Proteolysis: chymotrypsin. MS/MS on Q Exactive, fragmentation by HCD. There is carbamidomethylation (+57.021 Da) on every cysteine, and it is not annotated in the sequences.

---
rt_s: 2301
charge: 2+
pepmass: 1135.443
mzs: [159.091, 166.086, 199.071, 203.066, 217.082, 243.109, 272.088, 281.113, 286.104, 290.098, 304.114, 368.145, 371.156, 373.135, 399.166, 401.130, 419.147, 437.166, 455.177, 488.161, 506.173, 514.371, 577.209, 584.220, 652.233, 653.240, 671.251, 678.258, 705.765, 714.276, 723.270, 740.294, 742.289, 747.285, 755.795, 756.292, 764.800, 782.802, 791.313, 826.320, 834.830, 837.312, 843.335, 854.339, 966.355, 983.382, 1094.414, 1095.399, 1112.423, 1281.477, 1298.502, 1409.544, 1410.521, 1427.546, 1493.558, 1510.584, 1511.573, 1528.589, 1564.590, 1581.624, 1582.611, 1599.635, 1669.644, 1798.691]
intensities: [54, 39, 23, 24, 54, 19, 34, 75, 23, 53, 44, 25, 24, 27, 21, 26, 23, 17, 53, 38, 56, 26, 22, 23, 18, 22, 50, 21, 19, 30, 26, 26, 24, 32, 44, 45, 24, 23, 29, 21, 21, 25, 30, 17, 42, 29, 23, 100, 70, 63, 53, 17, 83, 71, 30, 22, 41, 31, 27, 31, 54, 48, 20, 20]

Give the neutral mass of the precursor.
The calculation (m/z − 1.00728) × 2 returns 2268.871 Da.

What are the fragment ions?
y1 +F (166.086), y2 +D (281.113), y3 +S (368.145), y4 +S (455.177), y5 +E (584.220), y6 +S (671.251), y7 +A (742.289), y8 +T (843.335), b2 +QN (243.109), b7 (740.294), b8 +N (854.339), b9 +E (983.382), b10 +E (1112.423), b11 +W (1298.502), b12 +E (1427.546), b12++ (714.276), b13 +T (1528.589), b13++ (764.800), b14 +A (1599.635), y4-H2O (437.166), y6-H2O (653.240), b4-H2O (399.166), b6-NH3 (652.233), b7-NH3 (723.270), b8-NH3 (837.312), b9-NH3 (966.355), b10-H2O (1094.414), b10-NH3 (1095.399), b11-NH3 (1281.477), b12-H2O (1409.544), b12-NH3 (1410.521), b12-NH3++ (705.765), b13-H2O (1510.584), b13-NH3 (1511.573), b13-H2O++ (755.795), b13-NH3++ (756.292), b14-H2O (1581.624), b14-NH3 (1582.611), b14-H2O++ (791.313), b15-NH3 (1669.644), b15-H2O++ (834.830), b16-NH3 (1798.691), int SE-H2O (199.071), int SD (203.066), int SE (217.082), int SSD-H2O (272.088), int SES-H2O (286.104), int SSD (290.098), int SES (304.114), int NEE (373.135), immonium W (159.091)

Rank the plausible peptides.
QNSSDHANEEWETASESSDF 0.99

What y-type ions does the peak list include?
y1, y2, y3, y4, y5, y6, y7 and y8.

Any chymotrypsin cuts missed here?
1 left uncut: after W11.